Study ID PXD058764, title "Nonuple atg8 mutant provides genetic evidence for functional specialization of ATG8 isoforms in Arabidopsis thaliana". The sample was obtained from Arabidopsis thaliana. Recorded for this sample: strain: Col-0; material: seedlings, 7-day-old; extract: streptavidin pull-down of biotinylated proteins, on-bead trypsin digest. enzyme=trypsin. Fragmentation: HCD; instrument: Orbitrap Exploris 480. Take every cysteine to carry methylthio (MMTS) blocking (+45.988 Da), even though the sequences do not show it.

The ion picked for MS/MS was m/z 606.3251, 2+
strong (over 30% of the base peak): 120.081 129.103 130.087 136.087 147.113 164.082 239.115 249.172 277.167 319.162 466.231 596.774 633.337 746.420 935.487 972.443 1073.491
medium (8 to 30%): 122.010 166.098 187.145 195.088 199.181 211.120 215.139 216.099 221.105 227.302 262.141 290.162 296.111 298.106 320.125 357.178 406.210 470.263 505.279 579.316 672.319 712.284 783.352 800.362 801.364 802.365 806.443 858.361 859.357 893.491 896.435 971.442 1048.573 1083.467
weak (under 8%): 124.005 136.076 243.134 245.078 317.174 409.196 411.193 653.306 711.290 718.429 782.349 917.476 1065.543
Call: [Delta:H(2)C(2)]-HIEVQIFGDK
ID confidence: moderate
Precursor neutral mass: 1210.636 Da
Peak annotations:
m/z 164.08: b1
m/z 136.09: a1
m/z 147.11: y1
m/z 633.34: b5
m/z 935.49: y8
m/z 129.10: y1-H2O
m/z 277.17: b2
m/z 120.08: immonium F
m/z 130.09: y1-NH3
m/z 746.42: b6
m/z 466.23: y4
m/z 319.16: y3
m/z 249.17: a2
m/z 505.28: b4
m/z 406.21: b3
m/z 1048.57: y9
m/z 262.14: y2
m/z 579.32: y5
m/z 806.44: y7
m/z 357.18: EVQ internal
m/z 893.49: b7
m/z 320.13: FGD internal
m/z 215.14: IE-CO internal
m/z 290.16: y5++
m/z 470.26: IEVQ internal
m/z 917.48: y8-H2O
m/z 718.43: a6
m/z 1065.54: b9
m/z 243.13: IE internal
m/z 317.17: b5++